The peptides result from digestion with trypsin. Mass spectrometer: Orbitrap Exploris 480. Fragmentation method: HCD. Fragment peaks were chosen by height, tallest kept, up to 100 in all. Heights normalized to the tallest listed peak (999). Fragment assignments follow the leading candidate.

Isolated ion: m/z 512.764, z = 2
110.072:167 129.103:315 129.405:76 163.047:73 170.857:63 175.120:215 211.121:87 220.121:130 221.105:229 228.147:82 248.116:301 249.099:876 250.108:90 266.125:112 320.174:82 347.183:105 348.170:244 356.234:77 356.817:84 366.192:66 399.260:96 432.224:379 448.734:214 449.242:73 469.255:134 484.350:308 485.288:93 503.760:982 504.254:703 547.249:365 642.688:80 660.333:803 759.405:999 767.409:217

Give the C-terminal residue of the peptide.
Arginine, R.

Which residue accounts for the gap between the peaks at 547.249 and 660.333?
Spacing 113.084 -> leucine or isoleucine (L/I), residue mass 113.084.

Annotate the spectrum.
ion	m/z
Imm-H	110.07
y(1)	175.12
b(2)-18	248.12
b(2)-17	249.10
b(2)	266.13
b(3)-18	347.18
b(3)-17	348.17
y(3)	432.22
y(7)(2+)	448.73
prec-18(2+)	503.76
prec-17(2+)	504.25
y(4)	547.25
y(5)	660.33
y(6)	759.41

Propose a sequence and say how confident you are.
QHVIDQER
Confidence: 0.99

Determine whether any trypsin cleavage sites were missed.
None.

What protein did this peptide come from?
NADP-reducing hydrogenase subunit HndC (DEACI_0389, A0A8S0WQB3), residues 682 to 689.

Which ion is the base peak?
The m/z 759.405 peak is y(6), meaning the last 6 residues (VIDQER), charge 1+.

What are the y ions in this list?
y1, y3, y4, y5, y6 and y7.